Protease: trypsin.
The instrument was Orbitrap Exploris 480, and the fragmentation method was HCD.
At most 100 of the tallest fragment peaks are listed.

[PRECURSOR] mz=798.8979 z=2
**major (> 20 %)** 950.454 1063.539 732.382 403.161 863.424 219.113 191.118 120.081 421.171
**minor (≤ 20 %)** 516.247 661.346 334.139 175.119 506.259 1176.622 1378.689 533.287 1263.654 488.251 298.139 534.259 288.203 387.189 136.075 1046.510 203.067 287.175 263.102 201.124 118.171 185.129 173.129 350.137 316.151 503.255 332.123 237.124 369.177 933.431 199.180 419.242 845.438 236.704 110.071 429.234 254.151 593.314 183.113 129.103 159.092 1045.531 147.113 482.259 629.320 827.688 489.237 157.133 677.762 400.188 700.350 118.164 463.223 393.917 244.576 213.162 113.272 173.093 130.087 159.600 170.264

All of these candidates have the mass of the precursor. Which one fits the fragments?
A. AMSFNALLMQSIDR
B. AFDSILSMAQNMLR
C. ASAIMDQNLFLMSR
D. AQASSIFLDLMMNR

The answer is B. b and y ions that find a matching peak: 1 for A, 16 for B, 1 for C and 1 for D.

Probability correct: 99%
Assigned peaks: 120.081 [imm F], 173.129 [internal SI-CO], 175.119 [y1+], 183.113 [internal SI-H2O], 191.118 [a2+], 201.124 [internal SI], 203.067 [internal DS], 219.113 [b2+], 263.102 [internal FD], 288.203 [y2+], 298.139 [internal DSI-H2O], 316.151 [internal DSI], 332.123 [internal FDS-H2O], 334.139 [b3+], 350.137 [internal FDS], 403.161 [b4-H2O+], 419.242 [y3+], 421.171 [b4+], 429.234 [internal DSIL], 506.259 [a5+], 516.247 [b5-H2O+], 533.287 [y4+], 534.259 [b5+], 661.346 [y5+], 732.382 [y6+], 863.424 [y7+], 933.431 [y8-NH3+], 950.454 [y8+], 1045.531 [y9-H2O+], 1063.539 [y9+], 1176.622 [y10+], 1263.654 [y11+], 1378.689 [y12+]